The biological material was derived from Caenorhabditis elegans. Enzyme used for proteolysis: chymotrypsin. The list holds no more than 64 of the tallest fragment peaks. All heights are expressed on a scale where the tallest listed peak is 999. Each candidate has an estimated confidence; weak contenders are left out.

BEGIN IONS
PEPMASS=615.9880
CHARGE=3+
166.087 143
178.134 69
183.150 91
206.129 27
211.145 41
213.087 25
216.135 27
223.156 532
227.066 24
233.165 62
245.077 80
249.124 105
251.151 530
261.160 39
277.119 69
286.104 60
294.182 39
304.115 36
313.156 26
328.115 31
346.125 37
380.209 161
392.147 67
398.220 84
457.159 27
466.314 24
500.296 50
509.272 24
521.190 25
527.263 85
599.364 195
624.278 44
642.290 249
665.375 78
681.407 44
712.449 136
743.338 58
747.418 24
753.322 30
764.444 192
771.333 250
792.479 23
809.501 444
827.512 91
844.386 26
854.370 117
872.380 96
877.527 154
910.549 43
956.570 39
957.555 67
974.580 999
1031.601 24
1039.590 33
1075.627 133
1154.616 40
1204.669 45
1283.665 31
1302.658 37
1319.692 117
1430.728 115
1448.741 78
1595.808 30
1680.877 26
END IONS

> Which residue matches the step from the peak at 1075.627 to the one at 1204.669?
The gap comes to 129.042. The residue that fits is glutamate (E), residue mass 129.043.

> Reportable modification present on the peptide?
No modification to report.

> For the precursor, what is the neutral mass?
Subtract 1.00728 from the m/z and multiply the result by 3: 1844.942 Da.

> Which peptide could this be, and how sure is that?
1. HLFEDETPIVRAGSKF - 0.99

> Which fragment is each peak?
974.58 (y9), 223.16 (a2), 251.15 (b2), 771.33 (b6), 642.29 (b5), 764.44 (y7), 380.21 (b3-H2O), 877.53 (y8), 166.09 (y1), 1075.63 (y10), 854.37 (b7-H2O), 1319.69 (y12), 1430.73 (y13-H2O), 249.12 (internal FE-CO), 872.38 (b7), 183.15 (internal PI-CO), 527.26 (b4), 398.22 (b3), 245.08 (internal ED), 1448.74 (y13), 665.38 (y6), 277.12 (internal FE), 392.15 (internal FED), 957.56 (y9-NH3), 233.17 (internal LF-CO), 743.34 (a6), 1204.67 (y11), 624.28 (b5-H2O), 211.15 (internal PI), 261.16 (internal LF), 294.18 (y2), 956.57 (y9-H2O), 346.13 (internal DET), 328.12 (internal DET-H2O), 753.32 (b6-H2O), 1595.81 (y14), 216.14 (internal SK), 1680.88 (b15), 844.39 (a7), 521.19 (internal FEDE), 747.42 (y7-NH3), 466.31 (internal PIVR), 227.07 (internal ED-H2O), 509.27 (y5)

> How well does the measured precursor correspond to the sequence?
The deviation from the calculated m/z of 615.9880 is 0.0 ppm.

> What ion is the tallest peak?
The peak at m/z 974.580 is assigned to y9, which represents the last 9 residues (PIVRAGSKF), charge 1+.

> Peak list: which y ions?
y1, y2, y5, y6, y7, y8, y9, y10, y11, y12, y13 and y14.